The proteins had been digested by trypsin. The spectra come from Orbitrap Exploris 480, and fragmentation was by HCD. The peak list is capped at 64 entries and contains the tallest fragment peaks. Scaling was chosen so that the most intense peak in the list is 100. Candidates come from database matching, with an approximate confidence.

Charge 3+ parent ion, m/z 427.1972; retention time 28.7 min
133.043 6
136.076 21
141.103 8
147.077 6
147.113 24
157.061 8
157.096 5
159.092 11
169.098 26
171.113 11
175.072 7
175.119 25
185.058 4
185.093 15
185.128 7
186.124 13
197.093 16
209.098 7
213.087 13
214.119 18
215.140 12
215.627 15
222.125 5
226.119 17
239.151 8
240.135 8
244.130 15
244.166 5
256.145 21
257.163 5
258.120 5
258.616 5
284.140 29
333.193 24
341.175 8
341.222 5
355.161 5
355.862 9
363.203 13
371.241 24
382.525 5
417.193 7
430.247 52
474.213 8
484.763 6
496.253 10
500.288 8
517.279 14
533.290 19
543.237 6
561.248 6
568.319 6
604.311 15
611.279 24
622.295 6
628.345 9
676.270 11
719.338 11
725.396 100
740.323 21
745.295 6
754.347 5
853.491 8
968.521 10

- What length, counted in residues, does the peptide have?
  11 residues.

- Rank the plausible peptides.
  KQC(cam)GSDSSPWK - very strong

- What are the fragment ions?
  133.043 [imm. C(cam)] | 147.113 [y1] | 159.092 [imm. W] | 209.098 [b3(2+)] | 215.627 [y3(2+)] | 239.151 [b2-H2O] | 240.135 [b2-NH3] | 257.163 [b2] | 333.193 [y2] | 417.193 [b3] | 430.247 [y3] | 474.213 [b4] | 517.279 [y4] | 543.237 [b5-H2O] | 561.248 [b5] | 604.311 [y5] | 676.270 [b6] | 719.338 [y6] | 745.295 [b7-H2O]
Likely also present: VNPDKPQEPVR/3 at m/z 426.90, with 175.119 [y1] | 214.119 [b2] | 371.241 [y3] | 500.288 [y4] | 628.345 [y5] | 725.396 [y6] | 853.491 [y7] | 968.521 [y8]